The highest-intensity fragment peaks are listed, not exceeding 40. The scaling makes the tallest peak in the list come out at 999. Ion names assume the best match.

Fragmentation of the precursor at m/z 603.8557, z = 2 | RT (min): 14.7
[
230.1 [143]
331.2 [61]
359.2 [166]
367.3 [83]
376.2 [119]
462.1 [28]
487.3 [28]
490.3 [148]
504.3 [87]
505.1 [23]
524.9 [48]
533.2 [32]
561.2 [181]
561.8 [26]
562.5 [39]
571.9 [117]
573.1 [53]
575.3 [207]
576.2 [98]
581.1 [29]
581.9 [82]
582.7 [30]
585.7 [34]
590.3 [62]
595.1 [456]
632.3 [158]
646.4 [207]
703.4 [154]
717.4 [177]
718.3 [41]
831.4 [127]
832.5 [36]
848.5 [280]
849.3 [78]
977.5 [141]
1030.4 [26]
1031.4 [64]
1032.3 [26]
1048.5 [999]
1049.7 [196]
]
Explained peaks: 376.2 y1, 504.3 y2, 575.3 y3, 646.4 y4, 717.4 y5, 848.5 y6, 359.2 b1, 490.3 b2, 561.2 b3, 632.3 b4, 703.4 b5, 831.4 b6, 487.3 y2-NH3, 331.2 a1, 462.1 a2, 533.2 a3, 595.1 precursor-H2O++, 505.1 y2 iso1, 576.2 y3 iso1, 718.3 y5 iso1, 832.5 b6 iso1, 849.3 y6 iso1
Matches:
1. (+229.16)-EMAAAQK(+229.16) - confident
Modified residues: a TMT 6/10/11-plex tag on the N-terminus and a TMT 6/10/11-plex tag on K7 | Molecular formula: C46[13C]8H93N11[15N]2O15S | Calculated monoisotopic mass: 1205.6844 Da | Mass error: +10.3 ppm | Intensity explained: 57% | Taxon: Escherichia coli | Measured neutral mass: 1205.697 Da

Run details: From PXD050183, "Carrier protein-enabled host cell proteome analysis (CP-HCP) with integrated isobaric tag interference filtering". The sample was sourced from Escherichia coli. Experimental condition: strain: DH5-alpha; material: cell lysate digest; medium: LB broth. Peptides were generated by digestion with trypsin. Instrument: Orbitrap Fusion; fragmentation: CID. Fragment m/z values are accurate only to about 0.5.